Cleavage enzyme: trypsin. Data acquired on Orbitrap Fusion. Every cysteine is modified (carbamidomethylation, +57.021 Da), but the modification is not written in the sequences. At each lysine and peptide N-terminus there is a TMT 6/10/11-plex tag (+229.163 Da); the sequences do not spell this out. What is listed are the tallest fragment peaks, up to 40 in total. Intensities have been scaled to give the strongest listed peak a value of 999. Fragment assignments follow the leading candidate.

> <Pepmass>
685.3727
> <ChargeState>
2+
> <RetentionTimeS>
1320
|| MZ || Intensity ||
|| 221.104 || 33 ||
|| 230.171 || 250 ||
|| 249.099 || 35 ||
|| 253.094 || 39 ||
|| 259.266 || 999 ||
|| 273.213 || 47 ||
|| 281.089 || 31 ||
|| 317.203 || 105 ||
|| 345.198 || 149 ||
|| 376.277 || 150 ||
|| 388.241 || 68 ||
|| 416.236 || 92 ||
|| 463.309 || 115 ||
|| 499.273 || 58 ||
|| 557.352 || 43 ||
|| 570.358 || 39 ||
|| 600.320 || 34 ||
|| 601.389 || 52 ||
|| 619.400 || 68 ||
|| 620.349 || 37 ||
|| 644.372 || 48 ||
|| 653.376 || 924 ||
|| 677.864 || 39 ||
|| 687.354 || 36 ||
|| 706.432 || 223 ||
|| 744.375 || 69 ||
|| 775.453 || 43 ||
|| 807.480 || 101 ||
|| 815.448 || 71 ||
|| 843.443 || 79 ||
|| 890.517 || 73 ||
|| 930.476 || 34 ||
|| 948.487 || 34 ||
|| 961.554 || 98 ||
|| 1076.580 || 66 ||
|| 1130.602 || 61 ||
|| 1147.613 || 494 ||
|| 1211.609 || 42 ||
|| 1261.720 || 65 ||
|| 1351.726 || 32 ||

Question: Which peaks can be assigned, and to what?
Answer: tag ion at 230.171; a1+ at 317.203; b1+ at 345.198; y1+ at 376.277; a2+ at 388.241; b2+ at 416.236; y2+ at 463.309; b3-CH4SO+ at 499.273; b4-CH4SO+ at 600.320; y4-H2O+ at 601.389; y4+ at 619.400; parent-CH4SO++ at 653.376; b5-CH4SO+ at 687.354; y5+ at 706.432; b6-CH4SO+ at 744.375; y6+ at 807.480; b7-CH4SO+ at 843.443; y7-CH4SO+ at 890.517; b8-CH4SO+ at 930.476; y8-CH4SO+ at 961.554

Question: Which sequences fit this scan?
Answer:
1. DAM[Oxidation]TSGVSK [99%]

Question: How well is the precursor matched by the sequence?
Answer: Theory gives m/z 685.3735; the error is then -1.2 ppm.

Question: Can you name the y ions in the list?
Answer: y1, y2, y4, y5 and y6.